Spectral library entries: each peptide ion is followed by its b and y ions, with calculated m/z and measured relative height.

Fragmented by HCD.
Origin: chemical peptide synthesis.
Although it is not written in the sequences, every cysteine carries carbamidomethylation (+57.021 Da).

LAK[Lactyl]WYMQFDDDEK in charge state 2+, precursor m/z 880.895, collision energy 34
147.11;36 <y1>
185.13;20 <b2>
276.16;20 <y2>
385.24;100 <b3>
506.21;13 <y4>
571.32;12 <b4>
621.24;18 <y5>
768.30;42 <y6>
896.36;29 <y7>
1027.40;63 <y8>
1190.47;77 <y9>
1376.55;56 <y10>

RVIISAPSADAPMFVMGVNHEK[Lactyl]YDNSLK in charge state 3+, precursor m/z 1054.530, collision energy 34
147.11;19 <y1>
260.20;13 <y2>
347.23;11 <y3>
369.26;5 <b3>
461.27;21 <y4>
482.34;10 <b4>
505.79;12 <b10(2+)>
541.30;27 <b11(2+)>
569.38;8 <b5>
576.30;6 <y5>
589.83;27 <b12(2+)>
603.29;11 <y9(2+)>
640.41;54 <b6>
655.35;7 <b13(2+)>
660.31;6 <y10(2+)>
728.88;8 <b14(2+)>
738.36;10 <y12(2+)>
739.36;18 <y6>
778.42;5 <b15(2+)>
803.88;14 <y13(2+)>
824.50;6 <b8>
895.54;8 <b9>
939.48;19 <y7>
1010.56;91 <b10>
1041.00;7 <y17(2+)>
1047.53;6 <b20(2+)>
1068.52;17 <y8>
1076.51;5 <y18(2+)>
1081.60;100 <b11>
1112.06;10 <b21(2+)>
1205.58;15 <y9>
1212.11;8 <b22(2+)>
1309.69;34 <b13>
1319.62;20 <y10>
1351.16;9 <b24(2+)>
1418.69;5 <y11>
1456.76;16 <b14>
1475.71;26 <y12>
1555.83;9 <b15>
1606.75;24 <y13>
1686.87;6 <b16>
1705.82;6 <y14>
1743.89;5 <b17>
1852.89;5 <y15>
1957.00;5 <b19>

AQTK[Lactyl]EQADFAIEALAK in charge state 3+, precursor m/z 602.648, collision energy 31
147.11;94 <y1>
200.10;33 <b2>
218.15;36 <y2>
301.15;5 <b3>
315.66;35 <b5(2+)>
322.70;14 <y6(2+)>
331.23;15 <y3>
379.69;3 <b6(2+)>
402.27;44 <y4>
415.21;9 <b7(2+)>
472.72;8 <b8(2+)>
501.27;27 <b4>
531.31;54 <y5>
546.25;13 <b9(2+)>
630.31;19 <b5>
644.40;99 <y6>
715.43;100 <y7>
758.37;31 <b6>
829.41;5 <b7>
862.50;37 <y8>
944.43;43 <b8>
977.53;40 <y9>

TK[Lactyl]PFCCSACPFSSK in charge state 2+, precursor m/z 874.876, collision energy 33
147.11;24 <y1>
234.14;19 <y2>
302.17;76 <b2>
321.18;41 <y3>
399.22;7 <b3>
468.25;8 <y4>
565.30;100 <y5>

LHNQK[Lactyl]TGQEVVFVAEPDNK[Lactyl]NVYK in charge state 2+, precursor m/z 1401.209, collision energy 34
147.11;23 <y1>
251.15;100 <b2>
310.18;25 <y2>
365.19;49 <b3>
493.25;39 <b4>
523.29;32 <y4>
693.37;72 <b5>
794.42;29 <b6>
837.45;42 <y6>
1049.53;88 <y8>
1108.54;60 <b9>
1178.57;33 <y9>
1207.61;31 <b10>
1249.61;37 <y10>
1306.68;49 <b11>
1495.74;29 <y12>
1552.81;27 <b13>

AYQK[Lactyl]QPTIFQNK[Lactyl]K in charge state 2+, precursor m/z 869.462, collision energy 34
147.11;4 <y1>
235.11;12 <b2>
347.23;9 <y2>
363.17;20 <b3>
461.27;18 <y3>
524.30;1 <y8(2+)>
563.28;24 <b4>
589.33;10 <y4>
691.34;3 <b5>
736.40;27 <y5>
849.48;9 <y6>
950.53;6 <y7>
1047.58;100 <y8>
1175.64;7 <y9>
1375.76;10 <y10>

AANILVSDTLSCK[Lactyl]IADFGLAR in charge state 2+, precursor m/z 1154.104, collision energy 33
143.08;11 <b2>
175.12;20 <y1>
246.16;12 <y2>
257.12;89 <b3>
359.24;5 <y3>
370.21;75 <b4>
416.26;27 <y4>
483.29;36 <b5>
563.33;100 <y5>
582.36;19 <b6>
669.39;4 <b7>
678.36;25 <y6>
749.39;44 <y7>
779.91;2 <b14(2+)>
784.42;1 <b8>
862.48;24 <y8>
885.47;4 <b9>
998.55;2 <b10>
1062.59;15 <y9>

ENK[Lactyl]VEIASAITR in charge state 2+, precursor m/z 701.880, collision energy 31
175.12;54 <y1>
244.09;12 <b2>
276.17;10 <y2>
389.25;4 <y3>
444.21;43 <b3>
460.29;10 <y4>
472.24;18 <b8(2+)>
547.32;17 <y5>
580.34;9 <y10(2+)>
618.36;51 <y6>
672.32;8 <b5>
731.44;37 <y7>
785.40;9 <b6>
856.44;8 <b7>
860.48;100 <y8>
943.47;2 <b8>
959.55;59 <y9>
1159.67;8 <y10>

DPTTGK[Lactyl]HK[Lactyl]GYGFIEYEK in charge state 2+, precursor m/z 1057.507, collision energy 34
147.11;79 <y1>
213.09;27 <b2>
276.16;58 <y2>
314.13;46 <b3>
439.22;100 <y3>
472.20;14 <b5>
568.26;78 <y4>
615.29;8 <b10(2+)>
643.80;13 <b11(2+)>
672.32;37 <b6>
681.35;25 <y5>
717.34;9 <b12(2+)>
809.38;41 <b7>
850.42;9 <y13(2+)>
885.44;33 <y7>
900.94;8 <y14(2+)>
999.99;28 <y16(2+)>
1009.49;26 <b8>
1048.50;36 <y8>
1105.52;67 <y9>
1229.58;16 <b10>
1286.60;22 <b11>
1305.64;34 <y10>
1433.67;24 <b12>
1442.70;40 <y11>
1675.80;13 <b14>
1699.83;13 <y13>

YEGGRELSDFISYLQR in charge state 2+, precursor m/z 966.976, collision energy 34
175.12;72 <y1>
293.11;21 <b2>
303.18;10 <y2>
350.13;6 <b3>
416.26;13 <y3>
563.26;13 <b5>
577.76;6 <b10(2+)>
579.32;11 <y4>
666.36;16 <y5>
692.30;6 <b6>
763.90;7 <y12(2+)>
779.44;16 <y6>
820.92;57 <y14(2+)>
926.51;100 <y7>
1007.44;92 <b9>
1041.54;15 <y8>
1128.57;30 <y9>
1154.51;16 <b10>
1241.65;25 <y10>
1267.60;14 <b11>
1354.63;11 <b12>
1370.70;29 <y11>
1517.69;12 <b13>
1630.77;9 <b14>
1758.83;8 <b15>